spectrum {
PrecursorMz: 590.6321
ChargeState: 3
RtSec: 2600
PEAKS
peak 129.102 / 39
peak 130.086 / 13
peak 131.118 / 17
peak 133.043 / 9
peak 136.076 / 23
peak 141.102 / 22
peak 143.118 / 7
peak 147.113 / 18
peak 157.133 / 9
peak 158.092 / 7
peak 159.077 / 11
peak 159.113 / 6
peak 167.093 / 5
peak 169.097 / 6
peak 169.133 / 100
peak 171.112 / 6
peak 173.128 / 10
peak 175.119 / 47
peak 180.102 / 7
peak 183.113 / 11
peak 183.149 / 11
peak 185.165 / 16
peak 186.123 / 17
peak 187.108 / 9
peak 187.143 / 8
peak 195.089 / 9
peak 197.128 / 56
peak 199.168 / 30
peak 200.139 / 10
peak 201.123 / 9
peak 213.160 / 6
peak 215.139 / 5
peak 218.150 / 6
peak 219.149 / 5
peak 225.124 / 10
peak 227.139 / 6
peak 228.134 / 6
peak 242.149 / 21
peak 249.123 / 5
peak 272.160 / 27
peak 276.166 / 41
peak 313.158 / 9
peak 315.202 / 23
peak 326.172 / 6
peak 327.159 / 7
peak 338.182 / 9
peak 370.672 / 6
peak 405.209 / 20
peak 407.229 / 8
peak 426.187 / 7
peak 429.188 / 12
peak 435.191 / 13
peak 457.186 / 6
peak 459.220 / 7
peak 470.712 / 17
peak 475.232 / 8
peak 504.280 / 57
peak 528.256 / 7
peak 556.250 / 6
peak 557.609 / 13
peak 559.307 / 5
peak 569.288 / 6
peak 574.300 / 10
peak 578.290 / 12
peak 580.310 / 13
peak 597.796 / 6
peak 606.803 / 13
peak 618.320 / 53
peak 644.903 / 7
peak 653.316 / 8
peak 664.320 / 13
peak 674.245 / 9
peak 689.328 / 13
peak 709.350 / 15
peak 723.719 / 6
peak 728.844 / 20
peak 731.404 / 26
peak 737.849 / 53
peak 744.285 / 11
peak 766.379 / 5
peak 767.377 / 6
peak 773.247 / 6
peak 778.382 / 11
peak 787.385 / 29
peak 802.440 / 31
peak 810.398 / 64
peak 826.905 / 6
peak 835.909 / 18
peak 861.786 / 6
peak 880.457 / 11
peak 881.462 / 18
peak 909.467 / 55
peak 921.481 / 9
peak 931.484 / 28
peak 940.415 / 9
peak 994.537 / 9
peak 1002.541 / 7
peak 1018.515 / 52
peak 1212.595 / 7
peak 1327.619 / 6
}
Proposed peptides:
1. VPVFN[Deamidated]GHSEAINVETR [near certain]
Formula: C77H120N22O26
Calculated mass: 1768.8744 Da
Precursor error: +0.0 ppm
Intensity explained: 47%
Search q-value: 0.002
Protein's organism: Moorella thermoacetica
Order not shown by the fragments: none
Fragment annotation: y1+ 175.119; y2+ 276.166; y3+ 405.209; y4+ 504.280; y5+ 618.320; y6+ 731.404; y7+ 802.440; y8+ 931.484; y9+ 1018.515; y10++ 578.290; y11+ 1212.595; y11++ 606.803; y12+ 1327.619; y12++ 664.320; y13++ 737.849; y14++ 787.385; y15++ 835.909; y15+++ 557.609; b2+ 197.128; y1-NH3+ 158.092; y10-H2O++ 569.288; y11-H2O++ 597.796; y13-H2O++ 728.844; y14-H2O++ 778.382; y15-H2O++ 826.905; a2+ 169.133; int(GH-CO) 167.093; int(GH) 195.089; int(IN-CO) 200.139; int(IN) 228.134; int(PVFN[Deamidated]) 459.220

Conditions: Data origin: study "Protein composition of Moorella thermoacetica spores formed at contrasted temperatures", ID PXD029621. The origin of the sample is Moorella thermoacetica ATCC 39073. Enzyme used for proteolysis: trypsin. Which instrument and fragmentation? Exactive Plus and HCD.